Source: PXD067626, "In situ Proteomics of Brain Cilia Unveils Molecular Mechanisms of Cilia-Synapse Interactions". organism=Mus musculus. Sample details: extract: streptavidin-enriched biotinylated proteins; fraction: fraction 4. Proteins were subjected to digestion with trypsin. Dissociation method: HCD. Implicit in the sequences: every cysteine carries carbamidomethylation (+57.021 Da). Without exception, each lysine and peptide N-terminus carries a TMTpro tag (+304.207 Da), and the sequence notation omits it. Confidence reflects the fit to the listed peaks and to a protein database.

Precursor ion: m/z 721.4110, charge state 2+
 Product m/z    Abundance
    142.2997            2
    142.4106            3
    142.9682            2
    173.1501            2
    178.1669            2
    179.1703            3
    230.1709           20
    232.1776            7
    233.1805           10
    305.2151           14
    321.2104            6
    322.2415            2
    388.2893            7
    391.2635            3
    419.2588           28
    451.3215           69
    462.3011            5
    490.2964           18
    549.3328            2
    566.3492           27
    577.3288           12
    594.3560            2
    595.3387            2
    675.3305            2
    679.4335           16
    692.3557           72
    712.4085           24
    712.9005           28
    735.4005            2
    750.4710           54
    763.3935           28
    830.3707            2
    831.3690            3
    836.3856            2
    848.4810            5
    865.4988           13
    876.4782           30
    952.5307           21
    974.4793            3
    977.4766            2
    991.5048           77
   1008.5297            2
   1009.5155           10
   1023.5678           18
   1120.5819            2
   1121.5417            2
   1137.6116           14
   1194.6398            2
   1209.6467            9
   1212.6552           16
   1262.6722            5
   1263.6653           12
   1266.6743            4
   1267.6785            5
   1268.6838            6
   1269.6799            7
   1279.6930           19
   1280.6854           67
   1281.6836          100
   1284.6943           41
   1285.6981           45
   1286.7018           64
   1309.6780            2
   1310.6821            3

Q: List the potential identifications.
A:
* NASDALDK - high

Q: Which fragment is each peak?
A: 451.3215 is y1; 566.3492 is y2; 679.4335 is y3; 750.4710 is y4; 865.4988 is y5; 952.5307 is y6; 1023.5678 is y7; 419.2588 is b1; 490.2964 is b2; 577.3288 is b3; 692.3557 is b4; 763.3935 is b5; 876.4782 is b6; 991.5048 is b7; 675.3305 is b4-NH3; 974.4793 is b7-NH3; 391.2635 is a1; 462.3011 is a2; 549.3328 is a3; 735.4005 is a5; 848.4810 is a6; 712.4085 is precursor-H2O 2+; 712.9005 is precursor-NH3 2+; 305.2151 is cleaved tag

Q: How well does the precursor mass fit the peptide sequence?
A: Calculation gives m/z 721.4108, hence an error of +0.3 ppm.

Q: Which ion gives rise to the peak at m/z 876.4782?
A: The m/z 876.4782 peak is b6, meaning the first 6 residues (NASDAL), charge 1+.

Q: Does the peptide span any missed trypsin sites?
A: Zero.